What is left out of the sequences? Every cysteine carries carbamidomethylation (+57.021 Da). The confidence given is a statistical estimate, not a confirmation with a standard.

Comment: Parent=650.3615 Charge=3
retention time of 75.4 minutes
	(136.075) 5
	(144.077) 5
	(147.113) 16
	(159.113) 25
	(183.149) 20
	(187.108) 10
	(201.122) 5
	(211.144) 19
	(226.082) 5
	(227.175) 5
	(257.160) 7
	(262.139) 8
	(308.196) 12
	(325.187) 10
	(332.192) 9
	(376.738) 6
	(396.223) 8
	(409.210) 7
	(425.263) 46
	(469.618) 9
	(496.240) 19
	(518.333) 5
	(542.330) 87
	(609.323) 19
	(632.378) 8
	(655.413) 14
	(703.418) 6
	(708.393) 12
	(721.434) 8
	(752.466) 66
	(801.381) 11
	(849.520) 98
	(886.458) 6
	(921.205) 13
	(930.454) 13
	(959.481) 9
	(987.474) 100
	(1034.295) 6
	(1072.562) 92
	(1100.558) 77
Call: SVLERESEGIPPLPLNAK
ID confidence: firm, 99%
Could also be: none close
Modified residues: none; Formula: C86H145N23O28; Precursor error: -0.1 ppm; Share of listed intensity explained: 83%; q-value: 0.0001; Stretches of unproven order: S1-V2, L3-E8, P14-L15, N16-A17
Fragment matches:
* 147.113 = y1
* 332.192 = y3
* 542.330 = y5
* 655.413 = y6
* 752.466 = y7
* 376.738 = y7++
* 849.520 = y8
* 425.263 = y8++
* 187.108 = b2
* 930.454 = b8
* 987.474 = b9
* 1100.558 = b10
* 201.122 = y2-NH3
* 159.113 = a2
* 959.481 = a9
* 1072.562 = a10
* 183.149 = internal IP-CO
* 211.144 = internal IP
* 308.196 = internal IPP
* 325.187 = internal PLN
* 396.223 = internal PLNA
* 518.333 = internal PPLPL
* 632.378 = internal PPLPLN

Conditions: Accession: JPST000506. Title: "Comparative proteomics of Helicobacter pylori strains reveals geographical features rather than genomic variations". Recorded for this sample: organism: Helicobacter pylori. The proteins were cleaved with trypsin.